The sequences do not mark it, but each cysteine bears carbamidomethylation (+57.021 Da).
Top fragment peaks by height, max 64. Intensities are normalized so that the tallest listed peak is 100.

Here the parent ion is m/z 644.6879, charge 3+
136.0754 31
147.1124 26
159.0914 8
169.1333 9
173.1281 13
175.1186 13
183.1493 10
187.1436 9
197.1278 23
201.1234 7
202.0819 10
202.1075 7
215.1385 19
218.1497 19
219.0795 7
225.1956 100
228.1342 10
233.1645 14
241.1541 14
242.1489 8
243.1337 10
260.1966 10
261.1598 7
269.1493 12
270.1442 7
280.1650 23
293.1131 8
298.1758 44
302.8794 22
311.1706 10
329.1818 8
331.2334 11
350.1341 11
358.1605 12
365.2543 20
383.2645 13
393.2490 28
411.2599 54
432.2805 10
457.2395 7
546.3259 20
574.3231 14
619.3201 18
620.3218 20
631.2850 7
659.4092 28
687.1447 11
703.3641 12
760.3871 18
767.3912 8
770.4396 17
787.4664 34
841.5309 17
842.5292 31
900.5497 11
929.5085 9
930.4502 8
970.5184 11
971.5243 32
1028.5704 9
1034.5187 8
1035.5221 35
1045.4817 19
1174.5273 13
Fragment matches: 136.0754 (imm. Y) | 147.1124 (y1) | 169.1333 (a2) | 187.1436 (internal TI-CO) | 197.1278 (b2) | 201.1234 (y2-NH3) | 202.0819 (internal SN) | 215.1385 (internal TI) | 218.1497 (y2) | 228.1342 (internal NI) | 242.1489 (internal IQ) | 280.1650 (b3-H2O) | 293.1131 (internal YE) | 298.1758 (b3) | 311.1706 (internal LNT-H2O) | 329.1818 (internal LNT) | 331.2334 (y3) | 350.1341 (internal YEG) | 383.2645 (a4) | 393.2490 (b4-H2O) | 411.2599 (b4) | 432.2805 (y4) | 457.2395 (internal QLNT) | 546.3259 (y5) | 574.3231 (b5) | 659.4092 (y6) | 703.3641 (b6) | 760.3871 (b7) | 770.4396 (y7-NH3) | 787.4664 (y7) | 900.5497 (y8)
Matches:
  [Delta:H(2)C(2)]-IGTIYEGASNIQLNTIAK, very likely, 90%
Calculated mass: 1931.0364 Da
Share of listed intensity explained: 50%
Bond coverage: 14 of 17
From protein: Short/branched chain specific acyl-CoA dehydrogenase, mitochondrial (Acadsb, Q9DBL1)
Residues: 409-426
Observed mass: 1931.042 Da
Stretches of unproven order: I1-G2, A8-N10

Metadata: The biological source of the sample is Mus musculus. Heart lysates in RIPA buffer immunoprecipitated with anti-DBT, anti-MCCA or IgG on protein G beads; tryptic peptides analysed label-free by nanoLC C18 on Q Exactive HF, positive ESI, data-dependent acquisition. Conditions of this sample: genotype: wild type; treatment: IgG control pull-down. Protease: trypsin. Ions fragmented via HCD.